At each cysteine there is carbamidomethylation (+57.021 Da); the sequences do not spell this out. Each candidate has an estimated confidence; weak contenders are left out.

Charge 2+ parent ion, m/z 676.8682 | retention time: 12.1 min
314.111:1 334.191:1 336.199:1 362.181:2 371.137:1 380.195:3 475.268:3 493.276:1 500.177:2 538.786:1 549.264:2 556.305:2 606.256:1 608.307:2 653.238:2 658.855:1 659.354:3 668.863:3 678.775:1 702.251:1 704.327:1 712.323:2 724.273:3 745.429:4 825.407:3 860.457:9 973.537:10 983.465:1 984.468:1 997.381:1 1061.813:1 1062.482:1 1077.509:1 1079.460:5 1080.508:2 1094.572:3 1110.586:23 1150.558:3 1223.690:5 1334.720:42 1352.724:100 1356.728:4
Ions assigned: [(362.18, "b3-H2O"), (380.20, "b3"), (475.27, "b4-H2O"), (493.28, "b4"), (608.31, "b5"), (704.33, "b6-H2O"), (745.43, "y6"), (860.46, "y7"), (973.54, "y8"), (1110.59, "y9"), (1223.69, "y10"), (1352.72, "precursor")]
Candidate: ELHLDNNKLTR (near certain, 99%)
PTMs: none
Molecular formula: C57H97N19O19
Error: +0.8 ppm
Protein match: Decorin (DCN, P07585)
Position in protein: 273-283
Measured neutral mass: 1351.722 Da
Order not fixed by the main ion series: N6-R11

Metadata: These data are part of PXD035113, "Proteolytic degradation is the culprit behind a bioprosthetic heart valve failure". This one is from Homo sapiens. Proteins were proteolysed with trypsin. The instrument in this experiment was maXis.